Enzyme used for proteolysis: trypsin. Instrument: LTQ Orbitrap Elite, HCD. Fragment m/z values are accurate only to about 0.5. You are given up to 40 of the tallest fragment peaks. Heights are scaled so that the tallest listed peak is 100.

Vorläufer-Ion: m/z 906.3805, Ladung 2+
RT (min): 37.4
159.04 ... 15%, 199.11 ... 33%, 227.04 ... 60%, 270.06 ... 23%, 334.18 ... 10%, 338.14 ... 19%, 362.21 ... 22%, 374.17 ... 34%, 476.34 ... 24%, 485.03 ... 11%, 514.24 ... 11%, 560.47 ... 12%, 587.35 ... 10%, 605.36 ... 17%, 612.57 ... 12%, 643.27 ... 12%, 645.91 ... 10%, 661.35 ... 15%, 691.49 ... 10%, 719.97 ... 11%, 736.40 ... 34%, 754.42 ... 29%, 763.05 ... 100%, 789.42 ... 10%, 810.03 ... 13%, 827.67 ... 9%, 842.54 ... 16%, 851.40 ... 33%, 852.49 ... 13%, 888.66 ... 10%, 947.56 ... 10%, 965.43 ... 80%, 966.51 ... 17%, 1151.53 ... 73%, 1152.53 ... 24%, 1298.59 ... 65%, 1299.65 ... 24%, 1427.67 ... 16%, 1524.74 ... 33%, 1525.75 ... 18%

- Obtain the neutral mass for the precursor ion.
  Evaluating 2 × (m/z − 1.00728) gives 1810.746 Da.

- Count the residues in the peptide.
  Number of residues: 15.

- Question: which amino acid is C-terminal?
  Lysine, symbol K.

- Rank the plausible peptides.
  #1 ASEPEFWNDMENSQK | firm

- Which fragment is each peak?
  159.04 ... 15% n/a, 199.11 ... 33% n/a, 227.04 ... 60% n/a, 270.06 ... 23% b3-H2O, 334.18 ... 10% n/a, 338.14 ... 19% n/a, 362.21 ... 22% y3, 374.17 ... 34% n/a, 476.34 ... 24% y4, 485.03 ... 11% n/a, 514.24 ... 11% b5, 560.47 ... 12% n/a, 587.35 ... 10% y5-H2O, 605.36 ... 17% y5, 612.57 ... 12% n/a, 643.27 ... 12% b6-H2O, 645.91 ... 10% n/a, 661.35 ... 15% b6, 691.49 ... 10% n/a, 719.97 ... 11% n/a, 736.40 ... 34% y6, 754.42 ... 29% n/a, 763.05 ... 100% y12++, 789.42 ... 10% n/a, 810.03 ... 13% n/a, 827.67 ... 9% y13++, 842.54 ... 16% n/a, 851.40 ... 33% y7, 852.49 ... 13% y7 M+1, 888.66 ... 10% n/a, 947.56 ... 10% n/a, 965.43 ... 80% y8, 966.51 ... 17% y8 M+1, 1151.53 ... 73% y9, 1152.53 ... 24% y9 M+1, 1298.59 ... 65% y10, 1299.65 ... 24% y10 M+1, 1427.67 ... 16% y11, 1524.74 ... 33% y12, 1525.75 ... 18% y12 M+1